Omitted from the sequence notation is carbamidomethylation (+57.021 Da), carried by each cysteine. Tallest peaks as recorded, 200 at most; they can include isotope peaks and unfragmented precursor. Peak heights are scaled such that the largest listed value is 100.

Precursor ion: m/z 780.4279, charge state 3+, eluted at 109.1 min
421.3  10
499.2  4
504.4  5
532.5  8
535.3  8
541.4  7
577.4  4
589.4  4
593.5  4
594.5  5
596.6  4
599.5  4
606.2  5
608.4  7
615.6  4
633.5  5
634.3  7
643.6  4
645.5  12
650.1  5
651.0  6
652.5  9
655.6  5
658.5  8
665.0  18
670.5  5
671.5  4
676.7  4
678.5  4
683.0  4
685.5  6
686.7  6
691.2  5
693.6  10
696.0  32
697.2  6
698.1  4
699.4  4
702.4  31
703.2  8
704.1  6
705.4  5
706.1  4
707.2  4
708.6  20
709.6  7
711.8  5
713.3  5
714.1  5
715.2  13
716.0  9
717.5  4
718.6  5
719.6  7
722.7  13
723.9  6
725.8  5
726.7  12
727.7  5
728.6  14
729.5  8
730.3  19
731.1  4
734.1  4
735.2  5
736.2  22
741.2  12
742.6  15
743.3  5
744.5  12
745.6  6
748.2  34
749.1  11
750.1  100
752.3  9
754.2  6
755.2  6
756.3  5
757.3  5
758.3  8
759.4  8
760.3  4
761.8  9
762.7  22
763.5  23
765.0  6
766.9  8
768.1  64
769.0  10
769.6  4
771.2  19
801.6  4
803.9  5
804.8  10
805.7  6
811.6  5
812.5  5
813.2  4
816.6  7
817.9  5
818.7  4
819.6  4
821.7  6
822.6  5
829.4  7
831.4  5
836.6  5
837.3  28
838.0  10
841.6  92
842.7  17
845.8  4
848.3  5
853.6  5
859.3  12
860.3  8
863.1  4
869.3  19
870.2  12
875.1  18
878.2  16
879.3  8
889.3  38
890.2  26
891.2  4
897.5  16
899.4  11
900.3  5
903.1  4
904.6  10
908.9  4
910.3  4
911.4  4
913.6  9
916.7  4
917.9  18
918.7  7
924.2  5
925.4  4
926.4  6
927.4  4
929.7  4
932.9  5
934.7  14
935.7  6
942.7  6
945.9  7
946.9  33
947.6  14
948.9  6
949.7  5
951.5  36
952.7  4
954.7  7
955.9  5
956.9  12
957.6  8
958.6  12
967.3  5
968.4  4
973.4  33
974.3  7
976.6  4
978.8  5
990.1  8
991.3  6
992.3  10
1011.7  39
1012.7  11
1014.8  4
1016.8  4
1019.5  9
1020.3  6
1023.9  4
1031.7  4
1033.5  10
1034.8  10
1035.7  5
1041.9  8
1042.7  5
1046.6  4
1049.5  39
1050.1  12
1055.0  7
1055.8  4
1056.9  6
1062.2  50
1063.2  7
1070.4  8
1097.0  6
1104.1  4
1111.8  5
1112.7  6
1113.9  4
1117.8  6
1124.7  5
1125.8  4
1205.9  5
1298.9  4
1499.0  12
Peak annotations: 532.5 y5; 645.5 y6; 744.5 y7; 841.6 y8; 421.3 y8²⁺; 954.7 y9; 1011.7 y10; 1124.7 y11; 992.3 y18²⁺; 1049.5 y19²⁺; 730.3 b6; 829.4 b7; 958.6 b8; 665.0 b11²⁺; 693.6 b12²⁺; 1499.0 b13; 750.1 b13²⁺; 904.6 b16²⁺; 1033.5 b19²⁺; 731.1 b6+i; 745.6 y7+i; 842.7 y8+i; 955.9 y9+i; 1012.7 y10+i; 1125.8 y11+i
First choice: IKDEEDVEKELGLPVLGSIQK
Confidence in the match: 0.99
Molecular formula: C103H175N25O36; Bond coverage: 13 of 20; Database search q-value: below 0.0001; Taxon: Staphylococcus aureus; Measured neutral mass: 2338.262 Da

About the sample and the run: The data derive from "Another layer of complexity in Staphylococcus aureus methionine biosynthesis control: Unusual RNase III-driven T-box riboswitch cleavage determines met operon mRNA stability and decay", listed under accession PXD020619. This one is from Staphylococcus aureus subsp. aureus str. Newman. Proteins were proteolysed with trypsin. Precursors were fragmented using CID. MS2 resolution: low (0.5 m/z tolerance).